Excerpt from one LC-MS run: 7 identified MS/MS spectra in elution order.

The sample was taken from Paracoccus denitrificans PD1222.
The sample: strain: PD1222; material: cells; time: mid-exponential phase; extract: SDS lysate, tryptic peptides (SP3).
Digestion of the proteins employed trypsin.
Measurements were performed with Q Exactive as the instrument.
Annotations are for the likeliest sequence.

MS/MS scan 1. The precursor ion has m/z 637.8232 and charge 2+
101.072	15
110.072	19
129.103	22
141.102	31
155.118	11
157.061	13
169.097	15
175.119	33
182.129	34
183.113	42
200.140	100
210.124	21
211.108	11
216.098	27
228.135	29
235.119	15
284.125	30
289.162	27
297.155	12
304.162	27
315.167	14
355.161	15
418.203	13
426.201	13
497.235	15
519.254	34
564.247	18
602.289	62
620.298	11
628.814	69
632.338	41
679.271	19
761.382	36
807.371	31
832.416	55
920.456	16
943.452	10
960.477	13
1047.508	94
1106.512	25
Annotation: 175.119 [y1 +R], 289.162 [y2 +N], 418.203 [y3 +E], 519.254 [y4 +T], 632.338 [y5 +L], 761.382 [y6 +E], 832.416 [y7 +A], 960.477 [y8 +Q], 1047.508 [y9 +S], 228.135 [b2 +QV], 315.167 [b3 +S], 943.452 [y8-NH3], 210.124 [b2-H2O], 211.108 [b2-NH3], 297.155 [b3-H2O], 426.201 [b4-NH3], 497.235 [b5-NH3], 101.072 [a1], 200.140 [a2], 628.814 [p-H2O++], 216.098 [SQ internal]
Rank 1: QVSQAELTENR
Certainty: 0.99
Other contenders: none found
PTMs: none
Elemental formula: C51H87N17O21
Neutral mass: 1273.632 Da
Apparently also in the isolation window: APGEIKDMEER (2+), giving 169.097 [b2], 304.162 [y2], 355.161 [b4], 564.247 [y4], 679.271 [y5], 807.371 [y6], 920.456 [y7], 1106.512 [y9]

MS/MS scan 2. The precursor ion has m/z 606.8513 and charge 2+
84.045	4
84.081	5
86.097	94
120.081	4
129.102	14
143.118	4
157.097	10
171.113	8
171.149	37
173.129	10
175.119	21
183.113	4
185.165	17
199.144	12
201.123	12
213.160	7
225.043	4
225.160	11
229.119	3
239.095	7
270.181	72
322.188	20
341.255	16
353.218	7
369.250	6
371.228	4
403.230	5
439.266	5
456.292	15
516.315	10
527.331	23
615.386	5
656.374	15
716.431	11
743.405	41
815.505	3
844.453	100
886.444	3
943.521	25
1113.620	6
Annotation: 175.119 [y1 +R], 456.292 [y4 +PLA], 527.331 [y5 +A], 656.374 [y6 +E], 743.405 [y7 +S], 844.453 [y8 +T], 943.521 [y9 +V], 1113.620 [y11 +GL], 157.097 [b2 +VG], 270.181 [b3 +L], 369.250 [b4 +V], 439.266 [y4-NH3], 129.102 [a2], 341.255 [a4], 143.118 [GL-CO internal], 171.113 [GL internal], 173.129 [VT-CO internal], 183.113 [VT-H2O internal], 185.165 [LV-CO internal], 201.123 [VT internal], 213.160 [LV internal], 353.218 [APLA internal], 371.228 [GLVT internal], 84.045 [imm(E-H2O)], 86.097 [imm(L/I)]
Rank 1: VGLVTSEAPLAR
Certainty: 0.99
Other contenders: none found
PTMs: none
Elemental formula: C53H93N15O17
Neutral mass: 1211.688 Da
Apparently also in the isolation window: VVSDKNEQTVTVLVER (3+), giving 199.144 [b2], 403.230 [y3], 516.315 [y4], 615.386 [y5], 716.431 [y6]

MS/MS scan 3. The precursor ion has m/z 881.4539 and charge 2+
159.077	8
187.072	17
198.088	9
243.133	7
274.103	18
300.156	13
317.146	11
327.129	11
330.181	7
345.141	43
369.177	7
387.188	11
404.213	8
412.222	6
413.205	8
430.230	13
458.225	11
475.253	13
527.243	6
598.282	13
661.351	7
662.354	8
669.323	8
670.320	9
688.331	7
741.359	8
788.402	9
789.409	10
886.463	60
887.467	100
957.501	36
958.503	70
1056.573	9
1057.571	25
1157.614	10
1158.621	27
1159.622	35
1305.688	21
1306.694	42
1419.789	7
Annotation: 404.213 [y4], 475.253 [y5 +A], 661.351 [y7 +SV], 789.409 [y9 +GA], 886.463 [y10 +P], 957.501 [y11 +A], 1056.573 [y12 +V], 1157.614 [y13 +T], 159.077 [b2 +AS], 345.141 [b4 +GE], 458.225 [b5 +I], 387.188 [y4-NH3], 198.088 [b3-H2O], 327.129 [b4-H2O], 688.331 [b7-H2O], 317.146 [a4], 430.230 [a5], 274.103 [SGE internal], 300.156 [GEI internal], 412.222 [PGASV internal]
Rank 1: ASGEIFTVAPGASVADAAK
Certainty: 0.99
Other contenders: none found
PTMs: none
Elemental formula: C77H124N20O27
Neutral mass: 1760.893 Da

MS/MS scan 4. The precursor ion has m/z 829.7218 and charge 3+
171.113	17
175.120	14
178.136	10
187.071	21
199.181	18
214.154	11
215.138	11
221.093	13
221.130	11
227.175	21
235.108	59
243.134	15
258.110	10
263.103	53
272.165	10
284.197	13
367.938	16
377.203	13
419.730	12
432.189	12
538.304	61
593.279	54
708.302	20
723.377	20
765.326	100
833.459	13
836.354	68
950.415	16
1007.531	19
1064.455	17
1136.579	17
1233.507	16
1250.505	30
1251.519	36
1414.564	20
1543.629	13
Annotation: 377.203 [y3 +TEK], 593.279 [y5 +TD], 708.302 [y6 +D], 765.326 [y7 +G], 836.354 [y8 +A], 950.415 [y9 +N], 1064.455 [y10 +N], 1250.505 [y12 +GE], 235.108 [b2 +FS], 1233.507 [y12-NH3], 432.189 [b4-H2O], 171.113 [GI internal], 187.071 [GE internal], 199.181 [IL-CO internal], 215.138 [LE-CO internal], 221.093 [YG internal], 227.175 [IL internal], 243.134 [LE internal], 284.197 [GIL internal], 1251.519 [y12 13C]
Rank 1: FSQSVGILLEYGENNAGDTDTEK
Certainty: 0.90
Other contenders: none found
PTMs: none
Elemental formula: C106H163N27O42
Neutral mass: 2486.144 Da

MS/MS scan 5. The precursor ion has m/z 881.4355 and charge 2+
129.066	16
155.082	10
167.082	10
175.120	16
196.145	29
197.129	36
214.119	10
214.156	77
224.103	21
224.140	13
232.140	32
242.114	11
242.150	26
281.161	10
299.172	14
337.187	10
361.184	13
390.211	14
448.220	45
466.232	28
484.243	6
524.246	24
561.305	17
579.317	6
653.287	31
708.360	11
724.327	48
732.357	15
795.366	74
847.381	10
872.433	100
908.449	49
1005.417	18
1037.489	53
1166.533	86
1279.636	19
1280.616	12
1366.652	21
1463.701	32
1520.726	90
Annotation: 175.120 [y1 +R], 232.140 [y2 +G], 361.184 [y3 +E], 524.246 [y4 +Y], 653.287 [y5 +E], 724.327 [y6 +A], 795.366 [y7 +A], 908.449 [y8 +L], 1037.489 [y9 +E], 1166.533 [y10 +E], 1366.652 [y12 +SL], 1463.701 [y13 +P], 732.357 [y13++], 1520.726 [y14 +G], 242.150 [b2 +QI], 299.172 [b3 +G], 224.140 [b2-H2O], 281.161 [b3-H2O], 466.232 [b5-NH3], 579.317 [b6-NH3], 708.360 [b7-NH3], 214.156 [a2], 872.433 [p-H2O++], 155.082 [GP internal], 224.103 [GPS-H2O internal], 242.114 [GPS internal]
Rank 1: QIGPSLEELAAEYEGR
Certainty: 0.99
Other contenders: none found
PTMs: none
Elemental formula: C76H120N20O28
Neutral mass: 1760.856 Da

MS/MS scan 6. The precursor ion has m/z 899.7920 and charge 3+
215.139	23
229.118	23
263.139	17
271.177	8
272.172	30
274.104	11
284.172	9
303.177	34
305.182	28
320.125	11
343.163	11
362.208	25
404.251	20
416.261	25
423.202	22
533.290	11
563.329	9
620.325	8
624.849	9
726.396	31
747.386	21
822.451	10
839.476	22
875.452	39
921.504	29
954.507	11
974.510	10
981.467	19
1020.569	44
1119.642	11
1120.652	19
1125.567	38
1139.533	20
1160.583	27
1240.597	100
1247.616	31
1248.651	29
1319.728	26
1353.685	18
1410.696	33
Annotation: 305.182 [y3 +SAK], 404.251 [y4 +V], 533.290 [y5 +E], 747.386 [y7 +DV], 875.452 [y8 +Q], 974.510 [y9 +V], 1160.583 [y11 +GE], 1247.616 [y12 +S], 822.451 [b7], 921.504 [b8 +V], 1020.569 [b9 +V], 1119.642 [b10 +V], 624.849 [b11++ +E], 1319.728 [b12 +A], 1240.597 [b23++], 229.118 [DL internal], 274.104 [SGE internal], 343.163 [VQD internal]
Rank 1: TDLLLHEVVVEAMSGEVQDVEVSAK
Certainty: 0.98
Other contenders: none found
PTMs: none
Elemental formula: C116H193N29O42S
Neutral mass: 2696.354 Da

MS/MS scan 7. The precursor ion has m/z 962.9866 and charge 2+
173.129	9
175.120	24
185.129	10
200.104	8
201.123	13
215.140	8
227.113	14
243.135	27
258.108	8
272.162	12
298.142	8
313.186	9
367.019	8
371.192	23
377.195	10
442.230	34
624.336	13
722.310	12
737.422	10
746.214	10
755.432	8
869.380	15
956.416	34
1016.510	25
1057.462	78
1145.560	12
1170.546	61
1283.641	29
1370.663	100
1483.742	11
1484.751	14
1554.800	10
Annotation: 175.120 [y1 +R], 377.195 [y3 +MA], 722.310 [y6 +TED], 869.380 [y7 +F], 956.416 [y8 +S], 1057.462 [y9 +T], 1170.546 [y10 +L], 1283.641 [y11 +L], 1370.663 [y12 +S], 1483.742 [y13 +L], 1554.800 [y14 +A], 243.135 [b2 +LE], 371.192 [b3 +Q], 442.230 [b4 +A], 755.432 [b7 +LSL], 624.336 [b6-H2O], 737.422 [b7-H2O], 215.140 [a2], 173.129 [LS-CO internal], 185.129 [AL internal], 200.104 [QA internal], 201.123 [LS internal], 258.108 [EQ internal], 272.162 [ALS internal], 313.186 [QAL internal], 1484.751 [y13 13C]
Rank 1: LEQALSLLTSFTEDMAR
Certainty: 0.99
Other contenders: none found
PTMs: none
Elemental formula: C83H137N21O29S
Neutral mass: 1923.959 Da